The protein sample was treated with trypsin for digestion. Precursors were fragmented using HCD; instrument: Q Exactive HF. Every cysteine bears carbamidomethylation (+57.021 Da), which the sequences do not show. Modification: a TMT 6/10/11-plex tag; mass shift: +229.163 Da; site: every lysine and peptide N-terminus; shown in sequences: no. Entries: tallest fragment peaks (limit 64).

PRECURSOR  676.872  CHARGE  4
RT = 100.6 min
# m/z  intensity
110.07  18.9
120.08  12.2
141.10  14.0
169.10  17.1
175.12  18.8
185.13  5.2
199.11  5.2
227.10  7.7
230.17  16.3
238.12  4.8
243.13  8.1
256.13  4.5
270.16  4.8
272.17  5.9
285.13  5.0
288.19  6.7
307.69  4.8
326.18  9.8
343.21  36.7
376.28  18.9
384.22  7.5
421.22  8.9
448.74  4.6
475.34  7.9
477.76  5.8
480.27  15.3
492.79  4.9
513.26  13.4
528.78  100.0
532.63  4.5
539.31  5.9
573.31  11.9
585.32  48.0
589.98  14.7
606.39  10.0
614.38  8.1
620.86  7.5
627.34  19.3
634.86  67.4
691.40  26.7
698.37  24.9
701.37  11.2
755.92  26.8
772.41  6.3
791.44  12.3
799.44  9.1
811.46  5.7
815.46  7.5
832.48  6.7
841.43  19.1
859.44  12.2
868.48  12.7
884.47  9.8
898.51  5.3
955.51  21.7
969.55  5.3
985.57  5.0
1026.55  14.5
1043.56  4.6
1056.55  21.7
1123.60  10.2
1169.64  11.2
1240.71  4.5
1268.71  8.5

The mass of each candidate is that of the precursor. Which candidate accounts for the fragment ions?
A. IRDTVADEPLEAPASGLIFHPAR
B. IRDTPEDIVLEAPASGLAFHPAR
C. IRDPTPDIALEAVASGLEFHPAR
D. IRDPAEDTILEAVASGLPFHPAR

It is B, IRDTPEDIVLEAPASGLAFHPAR.

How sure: secure, 99%
Identified fragments: 110.07 imm(H), 120.08 imm(F), 141.10 internal AP-CO, 169.10 internal AP, 175.12 y1, 185.13 internal LA, 199.11 internal TP, 227.10 internal PE, 230.17 intact tag, 238.12 internal PAS-H2O, 243.13 internal LE, 256.13 internal PAS, 285.13 internal FH, 307.69 b3^2+, 326.18 y3-NH3, 343.21 y3, 480.27 y4, 528.78 b7^2+, 585.32 b8^2+, 614.38 b3, 627.34 y5, 634.86 b9^2+, 691.40 b10^2+, 698.37 y6, 755.92 b11^2+, 791.44 b12^2+, 811.46 y7, 868.48 y8, 955.51 y9, 1026.55 y10, 1056.55 b7, 1123.60 y11, 1169.64 b8, 1240.71 a9, 1268.71 b9